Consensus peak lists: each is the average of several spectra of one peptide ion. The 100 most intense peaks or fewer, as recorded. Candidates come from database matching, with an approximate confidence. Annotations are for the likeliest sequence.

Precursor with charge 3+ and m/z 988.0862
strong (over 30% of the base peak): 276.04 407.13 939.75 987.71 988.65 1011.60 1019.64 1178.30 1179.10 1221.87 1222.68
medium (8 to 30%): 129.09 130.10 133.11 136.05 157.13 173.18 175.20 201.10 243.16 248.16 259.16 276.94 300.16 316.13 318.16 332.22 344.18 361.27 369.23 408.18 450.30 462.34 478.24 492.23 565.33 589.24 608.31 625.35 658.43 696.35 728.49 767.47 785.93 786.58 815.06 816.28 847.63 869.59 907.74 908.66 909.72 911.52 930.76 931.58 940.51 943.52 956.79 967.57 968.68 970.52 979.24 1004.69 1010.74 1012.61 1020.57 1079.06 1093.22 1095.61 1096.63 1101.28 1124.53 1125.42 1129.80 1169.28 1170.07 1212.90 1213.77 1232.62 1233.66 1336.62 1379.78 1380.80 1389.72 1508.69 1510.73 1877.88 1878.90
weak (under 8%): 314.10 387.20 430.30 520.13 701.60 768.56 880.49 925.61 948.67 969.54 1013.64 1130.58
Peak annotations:
y(1)	175.20
y(3)	361.27
y(4)	462.34
y(5)	625.35
y(6)	696.35
y(7)	767.47
y(8)	880.49
y(9)	967.57
y(10)	1095.61
y(11)	1232.62
y(12)	1379.78
y(13)	1508.69
y(17)(2+)	939.75
y(18)(2+)	1019.64
y(21)(2+)	1178.30
y(22)(2+)	1221.87
y(22)(3+)	815.06
b(2)	276.04
b(3)	407.13
b(4)	520.13
y(1)-H2O	157.13
y(3)-NH3	344.18
y(5)-NH3	608.31
b(5)-H2O	589.24
b(16)-H2O(2+)	925.61
a(2)	248.16
a(4)	492.23
imm(Y)	136.05
b(3) M+1	408.18
y(7) M+1	768.56
y(9) M+1	968.68
y(10) M+1	1096.63
y(11) M+1	1233.66
y(12) M+1	1380.80
Possible peptides:
1) DC(+57.02)MISPGYC(+57.02)PSGQ(+0.98)EFHQSLAAYTGER - 75%
2) DC(+57.02)MISPGYC(+57.02)PSGQEFHQ(+0.98)SLAAYTGER - 20%
These differ only in where the modification sits.

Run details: The sample originates from Zea mays. The data were collected using HCD fragmentation. Low-resolution MS/MS; allow 0.5 m/z on fragment masses.